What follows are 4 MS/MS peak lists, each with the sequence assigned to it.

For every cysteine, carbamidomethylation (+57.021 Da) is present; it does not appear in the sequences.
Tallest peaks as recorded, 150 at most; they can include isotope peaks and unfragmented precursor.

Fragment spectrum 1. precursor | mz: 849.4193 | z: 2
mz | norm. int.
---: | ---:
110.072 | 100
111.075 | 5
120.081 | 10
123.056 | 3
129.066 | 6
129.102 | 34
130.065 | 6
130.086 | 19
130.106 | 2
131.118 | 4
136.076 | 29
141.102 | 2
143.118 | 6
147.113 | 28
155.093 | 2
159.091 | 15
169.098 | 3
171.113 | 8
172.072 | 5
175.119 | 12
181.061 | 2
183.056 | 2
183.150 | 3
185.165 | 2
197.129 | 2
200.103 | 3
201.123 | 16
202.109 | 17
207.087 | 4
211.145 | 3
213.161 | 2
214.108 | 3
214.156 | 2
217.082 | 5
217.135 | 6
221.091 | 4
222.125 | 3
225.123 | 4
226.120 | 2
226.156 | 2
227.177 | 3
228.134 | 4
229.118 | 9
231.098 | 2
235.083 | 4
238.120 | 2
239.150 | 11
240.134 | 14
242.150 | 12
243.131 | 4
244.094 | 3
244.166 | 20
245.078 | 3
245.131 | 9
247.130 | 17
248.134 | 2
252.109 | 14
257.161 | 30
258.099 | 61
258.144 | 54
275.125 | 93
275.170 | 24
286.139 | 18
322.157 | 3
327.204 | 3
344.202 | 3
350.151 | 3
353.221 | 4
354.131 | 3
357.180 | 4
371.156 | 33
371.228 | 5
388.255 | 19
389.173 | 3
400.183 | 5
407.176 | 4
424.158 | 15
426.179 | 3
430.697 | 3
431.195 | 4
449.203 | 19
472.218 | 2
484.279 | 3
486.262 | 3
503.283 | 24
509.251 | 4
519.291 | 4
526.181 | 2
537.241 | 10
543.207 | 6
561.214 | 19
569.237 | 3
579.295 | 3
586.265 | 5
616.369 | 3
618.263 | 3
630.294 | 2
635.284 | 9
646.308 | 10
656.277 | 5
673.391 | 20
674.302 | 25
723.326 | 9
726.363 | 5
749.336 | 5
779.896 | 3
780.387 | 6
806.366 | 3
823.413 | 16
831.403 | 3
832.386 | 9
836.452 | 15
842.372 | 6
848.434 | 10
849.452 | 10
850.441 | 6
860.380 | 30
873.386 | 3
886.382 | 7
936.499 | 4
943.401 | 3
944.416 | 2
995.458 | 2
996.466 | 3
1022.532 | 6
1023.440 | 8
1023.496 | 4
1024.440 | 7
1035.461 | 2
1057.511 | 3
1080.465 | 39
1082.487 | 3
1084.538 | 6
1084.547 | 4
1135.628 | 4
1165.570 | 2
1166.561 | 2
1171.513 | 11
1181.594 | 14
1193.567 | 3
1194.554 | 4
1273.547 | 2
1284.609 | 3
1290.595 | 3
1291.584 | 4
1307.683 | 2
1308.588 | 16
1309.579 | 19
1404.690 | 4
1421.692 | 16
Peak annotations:
- y1 +K, 147.11
- y2 +Q, 275.17
- y3 +I, 388.26
- y4 +D, 503.28
- y5 +I, 616.37
- y6 +G, 673.39
- y7 +Y, 836.45
- y8 +W, 1022.53
- y9 +I, 1135.63
- y11 +GD, 1307.68
- y12 +N, 1421.69
- y13++ +H, 779.90
- b2 +HH, 275.13
- b3 +N, 389.17
- b5 +GD, 561.21
- b6 +I, 674.30
- b7 +W, 860.38
- b7++, 430.70
- b8 +Y, 1023.44
- b9 +G, 1080.47
- b10 +I, 1193.57
- b11 +D, 1308.59
- y1-H2O, 129.10
- y1-NH3, 130.09
- y2-H2O, 257.16
- y2-NH3, 258.14
- y3-NH3, 371.23
- y4-NH3, 486.26
- y12-NH3, 1404.69
- b3-H2O, 371.16
- b5-H2O, 543.21
- b6-H2O, 656.28
- b7-H2O, 842.37
- a2, 247.13
- a6, 646.31
- a7, 832.39
- GI-CO internal, 143.12
- GI internal, 171.11
- NG internal, 172.07
- DI-CO internal, 201.12
- IQ-CO internal, 214.16
- YG internal, 221.09
- DI internal, 229.12
- IQ internal, 242.15
- HN internal, 252.11
- GDI internal, 286.14
- WY-CO internal, 322.16
- WY internal, 350.15
- DIQ internal, 357.18
- NGDI internal, 400.18
- HNGD internal, 424.16
- YGID internal, 449.20
- GDIW internal, 472.22
- Imm-H, 110.07
- Imm-Y, 136.08
- Imm-W, 159.09
- Imm-H iso1, 111.08
- y1-H2O iso1, 130.11
- a2 iso1, 248.13
- b7++ iso1, 431.20
- b8 iso1, 1024.44
Plausible peptides:
  HHNGDIWYGIDIQK as its M+2 isotope (0.99)
Explained intensity: 65%; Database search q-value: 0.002

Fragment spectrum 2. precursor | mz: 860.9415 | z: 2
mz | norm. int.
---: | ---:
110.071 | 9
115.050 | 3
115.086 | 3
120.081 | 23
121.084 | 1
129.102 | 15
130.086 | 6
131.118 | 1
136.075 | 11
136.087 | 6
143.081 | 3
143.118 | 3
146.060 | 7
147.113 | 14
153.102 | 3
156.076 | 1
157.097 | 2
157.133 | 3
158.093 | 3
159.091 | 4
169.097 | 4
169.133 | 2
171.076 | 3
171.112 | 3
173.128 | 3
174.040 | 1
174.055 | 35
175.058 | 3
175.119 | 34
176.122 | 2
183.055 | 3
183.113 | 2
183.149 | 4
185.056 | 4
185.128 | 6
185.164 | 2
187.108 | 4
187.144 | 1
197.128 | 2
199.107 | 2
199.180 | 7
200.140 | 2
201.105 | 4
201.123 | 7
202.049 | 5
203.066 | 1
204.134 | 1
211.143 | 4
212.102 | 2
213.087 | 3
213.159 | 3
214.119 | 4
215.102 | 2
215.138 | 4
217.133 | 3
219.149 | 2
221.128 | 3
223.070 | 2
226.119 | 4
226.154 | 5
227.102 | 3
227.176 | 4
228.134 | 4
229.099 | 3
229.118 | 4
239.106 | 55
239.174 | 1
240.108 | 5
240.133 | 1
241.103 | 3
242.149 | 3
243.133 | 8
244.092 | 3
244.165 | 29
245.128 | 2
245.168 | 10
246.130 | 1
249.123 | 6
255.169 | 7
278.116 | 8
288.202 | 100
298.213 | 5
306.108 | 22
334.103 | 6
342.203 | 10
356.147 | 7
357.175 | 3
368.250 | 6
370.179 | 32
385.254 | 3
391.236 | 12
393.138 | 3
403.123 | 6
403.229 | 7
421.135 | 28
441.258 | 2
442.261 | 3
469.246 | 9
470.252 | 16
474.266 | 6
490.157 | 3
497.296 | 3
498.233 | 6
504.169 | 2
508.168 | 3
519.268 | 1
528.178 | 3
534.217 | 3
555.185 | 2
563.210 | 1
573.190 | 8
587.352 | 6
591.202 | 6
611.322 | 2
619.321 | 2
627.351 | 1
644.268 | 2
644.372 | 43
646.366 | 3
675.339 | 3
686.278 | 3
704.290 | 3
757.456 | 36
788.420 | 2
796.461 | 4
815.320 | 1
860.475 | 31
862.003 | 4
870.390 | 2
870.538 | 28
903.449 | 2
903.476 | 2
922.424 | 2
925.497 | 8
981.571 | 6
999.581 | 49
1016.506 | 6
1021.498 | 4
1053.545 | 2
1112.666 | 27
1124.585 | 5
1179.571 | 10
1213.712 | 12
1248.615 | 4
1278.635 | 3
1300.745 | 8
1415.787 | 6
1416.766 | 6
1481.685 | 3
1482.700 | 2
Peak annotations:
- y1 +R, 175.12
- y2 +I, 288.20
- y3 +D, 403.23
- y4 +A, 474.27
- y5 +L, 587.35
- y6 +G, 644.37
- y7 +L, 757.46
- y8 +I, 870.54
- y9 +E, 999.58
- y10 +I, 1112.67
- y11 +T, 1213.71
- y12 +S, 1300.75
- b2 +SW[+31.9898], 306.11
- b3 +D, 421.14
- b4 +S, 508.17
- y1-NH3, 158.09
- y6-NH3, 627.35
- y9-H2O, 981.57
- b3-H2O, 403.12
- b4-H2O, 490.16
- b5-H2O, 591.20
- b6-H2O, 704.29
- a2, 278.12
- a3, 393.14
- LG-CO internal, 143.12
- LA-CO internal, 157.13
- LG internal, 171.11
- DS-H2O internal, 185.06
- LA internal, 185.13
- TI-CO internal, 187.14
- TI-H2O internal, 197.13
- IL-CO internal, 199.18
- DI-CO internal, 201.12
- DS internal, 203.07
- TI internal, 215.14
- IL internal, 227.18
- DI internal, 229.12
- GLA internal, 242.15
- IE internal, 243.13
- W[+31.9898]D internal, 334.10
- GLAD internal, 357.18
- Imm-W, 159.09
- y1 iso1, 176.12
Plausible peptides:
  SW[+31.9898]DSTIEILGLADIR (0.90)
Error: +0.3 ppm; Explained intensity: 46%; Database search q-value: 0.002; Protein match: Nuclear pore membrane glycoprotein 210 (LOC118272255, A0A9R0ETW6)

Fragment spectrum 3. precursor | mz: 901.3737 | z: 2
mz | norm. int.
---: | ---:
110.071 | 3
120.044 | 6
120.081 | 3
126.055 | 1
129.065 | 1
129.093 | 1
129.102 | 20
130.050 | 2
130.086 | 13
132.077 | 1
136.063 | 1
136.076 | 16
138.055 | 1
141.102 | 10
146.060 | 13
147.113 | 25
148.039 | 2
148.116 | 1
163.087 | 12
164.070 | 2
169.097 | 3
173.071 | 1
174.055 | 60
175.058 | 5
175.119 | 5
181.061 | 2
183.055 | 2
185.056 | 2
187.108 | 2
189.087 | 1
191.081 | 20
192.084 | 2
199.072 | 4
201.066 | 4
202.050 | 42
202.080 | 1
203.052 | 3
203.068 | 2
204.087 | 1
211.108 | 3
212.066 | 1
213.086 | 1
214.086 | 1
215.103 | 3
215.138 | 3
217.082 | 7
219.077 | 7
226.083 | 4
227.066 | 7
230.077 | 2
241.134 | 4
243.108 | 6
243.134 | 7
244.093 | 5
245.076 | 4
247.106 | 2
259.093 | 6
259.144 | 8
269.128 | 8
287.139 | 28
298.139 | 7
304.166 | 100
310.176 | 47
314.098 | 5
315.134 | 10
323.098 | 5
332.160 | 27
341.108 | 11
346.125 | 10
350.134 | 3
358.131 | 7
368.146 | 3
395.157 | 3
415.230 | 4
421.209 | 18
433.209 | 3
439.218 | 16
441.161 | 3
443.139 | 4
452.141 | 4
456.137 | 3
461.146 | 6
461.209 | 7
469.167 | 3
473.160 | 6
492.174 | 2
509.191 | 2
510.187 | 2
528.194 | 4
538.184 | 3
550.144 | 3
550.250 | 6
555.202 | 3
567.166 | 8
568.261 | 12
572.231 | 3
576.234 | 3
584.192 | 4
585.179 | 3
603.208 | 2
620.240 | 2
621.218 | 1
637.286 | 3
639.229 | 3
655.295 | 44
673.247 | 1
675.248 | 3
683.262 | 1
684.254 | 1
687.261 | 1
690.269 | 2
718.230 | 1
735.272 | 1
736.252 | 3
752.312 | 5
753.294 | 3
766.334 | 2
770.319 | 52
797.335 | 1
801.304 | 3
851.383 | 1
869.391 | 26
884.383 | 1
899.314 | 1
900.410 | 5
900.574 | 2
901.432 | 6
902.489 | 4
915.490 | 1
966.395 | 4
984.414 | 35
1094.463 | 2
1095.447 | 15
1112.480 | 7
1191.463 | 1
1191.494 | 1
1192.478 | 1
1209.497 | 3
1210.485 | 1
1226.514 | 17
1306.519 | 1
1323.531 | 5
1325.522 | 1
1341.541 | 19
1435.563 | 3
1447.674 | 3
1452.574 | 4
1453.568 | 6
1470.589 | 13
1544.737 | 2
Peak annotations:
- y1 +K, 147.11
- y2 +Y, 310.18
- y3 +E, 439.22
- y4 +E, 568.26
- y5 +S, 655.30
- y6 +D, 770.32
- y7 +V, 869.39
- y8 +D, 984.41
- y9 +Q, 1112.48
- y10 +N, 1226.51
- y11 +D, 1341.54
- y12 +E, 1470.59
- b2 +W[+31.9898]L, 332.16
- b3 +E, 461.21
- b4 +D, 576.23
- b5 +N, 690.27
- y1-H2O, 129.10
- y1-NH3, 130.09
- y3-H2O, 421.21
- y4-H2O, 550.25
- y5-H2O, 637.29
- y6-H2O, 752.31
- y6-NH3, 753.29
- y7-H2O, 851.38
- y8-H2O, 966.40
- y9-H2O, 1094.46
- y9-NH3, 1095.45
- y10-NH3, 1209.50
- y11-H2O, 1323.53
- y12-H2O, 1452.57
- y12-NH3, 1453.57
- b5-NH3, 673.25
- b6-NH3, 801.30
- a1, 191.08
- a2, 304.17
- a3, 433.21
- DS-H2O internal, 185.06
- DV-CO internal, 187.11
- SE-CO internal, 189.09
- SE-H2O internal, 199.07
- DN-CO internal, 202.08
- DS internal, 203.07
- DV internal, 215.10
- LE-CO internal, 215.14
- SE internal, 217.08
- ED-H2O internal, 227.07
- DN internal, 230.08
- NQ internal, 243.11
- LE internal, 243.13
- QD internal, 244.09
- ED internal, 245.08
- EE internal, 259.09
- SEE internal, 346.13
- DNQD internal, 473.16
- SEEY internal, 509.19
- Imm-Y, 136.08
- y1 iso1, 148.12
- a1 iso1, 192.08
Plausible peptides:
  W[+31.9898]LEDNQDVDSEEYK (0.90)
Error: +0.1 ppm; Explained intensity: 62%; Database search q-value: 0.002

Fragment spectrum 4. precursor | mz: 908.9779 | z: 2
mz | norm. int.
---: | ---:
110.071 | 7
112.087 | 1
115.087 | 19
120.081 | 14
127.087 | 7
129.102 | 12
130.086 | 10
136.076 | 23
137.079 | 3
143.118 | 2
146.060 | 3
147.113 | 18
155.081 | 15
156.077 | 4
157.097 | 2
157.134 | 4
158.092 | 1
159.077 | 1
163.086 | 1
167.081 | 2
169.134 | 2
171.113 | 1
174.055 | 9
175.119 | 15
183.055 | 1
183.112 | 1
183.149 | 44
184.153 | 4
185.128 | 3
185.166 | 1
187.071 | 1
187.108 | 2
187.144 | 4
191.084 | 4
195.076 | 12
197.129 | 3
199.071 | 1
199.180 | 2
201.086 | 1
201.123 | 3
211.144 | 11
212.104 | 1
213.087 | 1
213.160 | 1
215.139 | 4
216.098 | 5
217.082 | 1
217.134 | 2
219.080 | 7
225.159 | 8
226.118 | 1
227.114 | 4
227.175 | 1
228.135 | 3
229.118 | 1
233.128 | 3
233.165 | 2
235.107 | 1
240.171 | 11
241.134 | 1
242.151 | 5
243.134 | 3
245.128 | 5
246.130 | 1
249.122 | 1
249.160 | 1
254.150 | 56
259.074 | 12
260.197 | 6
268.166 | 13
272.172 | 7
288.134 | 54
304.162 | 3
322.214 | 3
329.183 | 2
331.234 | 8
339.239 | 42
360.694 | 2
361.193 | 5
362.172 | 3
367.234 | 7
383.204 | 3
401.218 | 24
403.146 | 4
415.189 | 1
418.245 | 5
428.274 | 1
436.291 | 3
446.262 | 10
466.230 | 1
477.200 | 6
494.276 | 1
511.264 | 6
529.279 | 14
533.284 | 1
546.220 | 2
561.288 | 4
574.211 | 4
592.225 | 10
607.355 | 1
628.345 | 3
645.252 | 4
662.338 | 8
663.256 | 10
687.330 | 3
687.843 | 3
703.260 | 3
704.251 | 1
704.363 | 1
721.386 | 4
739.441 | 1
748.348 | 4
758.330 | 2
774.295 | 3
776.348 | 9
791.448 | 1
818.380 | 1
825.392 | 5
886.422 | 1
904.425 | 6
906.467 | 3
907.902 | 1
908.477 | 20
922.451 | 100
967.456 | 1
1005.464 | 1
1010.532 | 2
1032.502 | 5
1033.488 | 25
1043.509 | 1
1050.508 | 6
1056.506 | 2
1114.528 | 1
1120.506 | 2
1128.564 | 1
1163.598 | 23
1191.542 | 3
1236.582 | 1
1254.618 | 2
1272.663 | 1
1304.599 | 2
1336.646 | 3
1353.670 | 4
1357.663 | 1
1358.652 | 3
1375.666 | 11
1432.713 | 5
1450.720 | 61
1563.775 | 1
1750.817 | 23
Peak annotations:
- y1 +K, 147.11
- y2 +I, 260.20
- y3 +A, 331.23
- y4 +D, 446.26
- y5 +D, 561.29
- y6 +T, 662.34
- y7 +Y, 825.39
- y8 +P, 922.45
- y9 +Q, 1050.51
- y10 +L, 1163.60
- y11 +W[+3.9949], 1353.67
- y12 +P, 1450.72
- b2 +VG, 157.10
- b3 +P, 254.15
- b4 +L, 367.23
- y1-NH3, 130.09
- y9-H2O, 1032.50
- y9-NH3, 1033.49
- y11-NH3, 1336.65
- y12-H2O, 1432.71
- a2, 129.10
- a4, 339.24
- GP-CO internal, 127.09
- GP internal, 155.08
- AI-CO internal, 157.13
- DA-CO internal, 159.08
- PL-CO internal, 183.15
- AI internal, 185.13
- DA internal, 187.07
- TD-H2O internal, 199.07
- PL internal, 211.14
- TD internal, 217.08
- QP internal, 226.12
- LQ internal, 242.15
- GPL internal, 268.17
- PW[+3.9949] internal, 288.13
- PYT internal, 362.17
- LPW[+3.9949] internal, 401.22
- TDDA internal, 403.15
- PYTD internal, 477.20
- PW[+3.9949]LQ internal, 529.28
- PYTDD internal, 592.23
- Imm-Y, 136.08
- Imm-Y iso1, 137.08
- PL-CO internal iso1, 184.15
Plausible peptides:
  VGPLPW[+3.9949]LQPYTDDAIK (0.90)
Error: +0.3 ppm; Explained intensity: 63%; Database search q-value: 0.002

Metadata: The study's record names Spodoptera frugiperda and Trichoplusia ni. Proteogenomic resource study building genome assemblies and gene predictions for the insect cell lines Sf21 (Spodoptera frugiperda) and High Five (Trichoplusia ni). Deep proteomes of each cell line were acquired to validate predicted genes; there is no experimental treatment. The enzyme used for digestion was trypsin. Where isotope peaks gave a fragment's charge, it was converted to its singly charged m/z.